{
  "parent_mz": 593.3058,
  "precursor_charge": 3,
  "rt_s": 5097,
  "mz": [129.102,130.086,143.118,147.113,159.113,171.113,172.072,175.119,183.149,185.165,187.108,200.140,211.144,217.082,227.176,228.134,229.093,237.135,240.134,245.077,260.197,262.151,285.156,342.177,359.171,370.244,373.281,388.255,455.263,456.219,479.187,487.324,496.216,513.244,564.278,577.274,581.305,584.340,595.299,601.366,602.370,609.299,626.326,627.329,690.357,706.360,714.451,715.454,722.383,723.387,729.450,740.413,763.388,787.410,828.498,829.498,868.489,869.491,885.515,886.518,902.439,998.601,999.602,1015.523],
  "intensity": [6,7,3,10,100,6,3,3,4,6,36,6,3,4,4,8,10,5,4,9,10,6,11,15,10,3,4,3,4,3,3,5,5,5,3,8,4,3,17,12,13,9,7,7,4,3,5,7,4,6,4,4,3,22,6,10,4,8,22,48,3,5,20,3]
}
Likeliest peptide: VHPFNPAIDPLWESR
Assignment confidence: 90%
Mods: none
Monoisotopic mass: 1776.8948 Da
Precursor mass error: +0.5 ppm
Explained intensity: 12%
Precursor neutral mass: 1776.896 Da
Peptide ends: one end was not made by the enzyme
Order taken from the database: V1-H2, P3-N5, P6-A7, W12-E13
Peak identities: y6 (787.410) | b5 (595.299) | y4 (577.274) | y2 (262.151) | b2 (237.135) | y5 (690.357) | y1 (175.119) | b7 (763.388) | y7 (902.439) | y8 (1015.523)

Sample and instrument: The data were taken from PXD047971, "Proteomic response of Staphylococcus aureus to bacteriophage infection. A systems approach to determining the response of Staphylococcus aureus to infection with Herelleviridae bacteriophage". The sample is from Staphylococcus aureus. Recorded for this sample: strain: SA191REV (sequence type 239); material: cells; medium: LB. Cleavage enzyme: trypsin. Acquired on Q Exactive HF.